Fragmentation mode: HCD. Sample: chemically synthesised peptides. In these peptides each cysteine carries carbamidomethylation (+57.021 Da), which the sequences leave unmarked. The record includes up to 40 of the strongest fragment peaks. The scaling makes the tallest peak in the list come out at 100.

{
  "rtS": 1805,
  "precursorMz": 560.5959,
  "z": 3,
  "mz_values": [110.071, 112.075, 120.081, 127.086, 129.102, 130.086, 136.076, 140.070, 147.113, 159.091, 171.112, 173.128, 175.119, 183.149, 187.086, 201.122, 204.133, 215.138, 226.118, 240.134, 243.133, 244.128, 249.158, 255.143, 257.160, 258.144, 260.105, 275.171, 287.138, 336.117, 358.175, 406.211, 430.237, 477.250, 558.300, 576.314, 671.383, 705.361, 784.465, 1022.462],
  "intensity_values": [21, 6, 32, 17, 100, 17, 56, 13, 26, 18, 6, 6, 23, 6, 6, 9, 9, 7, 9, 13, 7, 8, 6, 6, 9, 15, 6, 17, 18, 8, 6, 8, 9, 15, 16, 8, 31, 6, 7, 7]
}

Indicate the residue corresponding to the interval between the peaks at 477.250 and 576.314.
Here the gap is 99.064, a match for valine (V) with its residue mass of 99.068.

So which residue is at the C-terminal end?
It is lysine (K).

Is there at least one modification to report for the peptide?
No, nothing to report.

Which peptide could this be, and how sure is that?
VWDKEGEMEVAMQK (0.99)

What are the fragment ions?
129.102 y1-H2O | 130.086 y1-NH3 | 147.113 y1 | 159.091 immonium W | 257.160 y2-H2O | 258.144 y2-NH3 | 275.171 y2 | 358.175 b6(2+) | 406.211 y3 | 477.250 y4 | 576.314 y5 | 705.361 y6 | 1022.462 y9

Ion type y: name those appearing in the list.
y1, y2, y3, y4, y5, y6 and y9.

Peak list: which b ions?
b6.

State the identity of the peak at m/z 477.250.
m/z 477.250, ion y4, the last 4 residues (AMQK), charge 1+.